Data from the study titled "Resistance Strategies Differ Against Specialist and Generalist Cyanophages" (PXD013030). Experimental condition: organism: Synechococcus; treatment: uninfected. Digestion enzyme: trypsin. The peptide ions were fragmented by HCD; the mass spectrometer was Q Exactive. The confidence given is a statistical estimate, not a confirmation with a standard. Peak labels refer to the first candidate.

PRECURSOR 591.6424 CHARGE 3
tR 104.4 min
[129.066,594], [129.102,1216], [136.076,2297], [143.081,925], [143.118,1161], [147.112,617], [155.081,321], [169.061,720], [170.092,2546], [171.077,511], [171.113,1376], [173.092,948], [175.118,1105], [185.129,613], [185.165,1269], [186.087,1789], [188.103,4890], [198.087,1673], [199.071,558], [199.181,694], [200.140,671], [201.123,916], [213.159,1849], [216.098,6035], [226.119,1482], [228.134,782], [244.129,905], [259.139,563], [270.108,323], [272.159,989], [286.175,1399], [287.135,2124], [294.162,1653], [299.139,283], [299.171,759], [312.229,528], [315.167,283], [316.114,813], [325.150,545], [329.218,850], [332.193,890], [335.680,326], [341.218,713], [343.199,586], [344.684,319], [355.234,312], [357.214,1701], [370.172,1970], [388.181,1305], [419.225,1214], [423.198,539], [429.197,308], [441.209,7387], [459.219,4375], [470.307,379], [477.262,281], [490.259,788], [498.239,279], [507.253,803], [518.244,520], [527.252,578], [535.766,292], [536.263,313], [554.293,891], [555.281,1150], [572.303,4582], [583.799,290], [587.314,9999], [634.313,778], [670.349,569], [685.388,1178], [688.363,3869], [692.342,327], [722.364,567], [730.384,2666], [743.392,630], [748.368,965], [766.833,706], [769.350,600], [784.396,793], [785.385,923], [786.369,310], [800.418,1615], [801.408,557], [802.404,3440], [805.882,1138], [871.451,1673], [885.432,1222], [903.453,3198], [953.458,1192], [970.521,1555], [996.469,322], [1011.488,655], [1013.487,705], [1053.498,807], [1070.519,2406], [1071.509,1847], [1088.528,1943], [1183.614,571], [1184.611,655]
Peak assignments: 147.112 -> y1 +K; 332.193 -> y4 +GGA; 419.225 -> y5 +S; 490.259 -> y6 +A; 587.314 -> y7 +P; 294.162 -> y7 2+; 688.363 -> y8 +T; 344.684 -> y8 2+; 802.404 -> y9 +N; 903.453 -> y10 +T; 1088.528 -> y12 +GQ; 216.098 -> b2 +(cam)-SA; 287.135 -> b3 +A; 388.181 -> b4 +T; 459.219 -> b5 +A; 572.303 -> b6 +L; 685.388 -> b7 +I; 129.102 -> y1-H2O; 200.140 -> y2-H2O; 201.123 -> y2-NH3; 315.167 -> y4-NH3; 670.349 -> y8-H2O; 335.680 -> y8-H2O 2+; 784.396 -> y9-H2O; 785.385 -> y9-NH3; 507.253 -> y11-H2O 2+; 1070.519 -> y12-H2O; 1071.509 -> y12-NH3; 535.766 -> y12-H2O 2+; 1183.614 -> y13-H2O; 198.087 -> b2-H2O; 370.172 -> b4-H2O; 441.209 -> b5-H2O; 554.293 -> b6-H2O; 188.103 -> a2; 259.139 -> a3; 129.066 -> GA internal; 143.081 -> AA internal; 143.118 -> IG-CO internal; 155.081 -> AT-H2O internal; 171.113 -> IG internal; 173.092 -> AT internal; 185.129 -> AL internal; 186.087 -> GQ internal; 226.119 -> AAT-H2O internal; 244.129 -> AAT internal; 286.175 -> TAL internal; 299.171 -> IGQ internal; 355.234 -> ALIG internal; 357.214 -> ATAL internal; 536.263 -> y12-H2O 2+ M+1; 1184.611 -> y13-H2O M+1
Leading candidate: (cam)-SAATALIGQTNTPASGGAK (confidence 0.75); alternatively another sequence or form (confidence 0.25)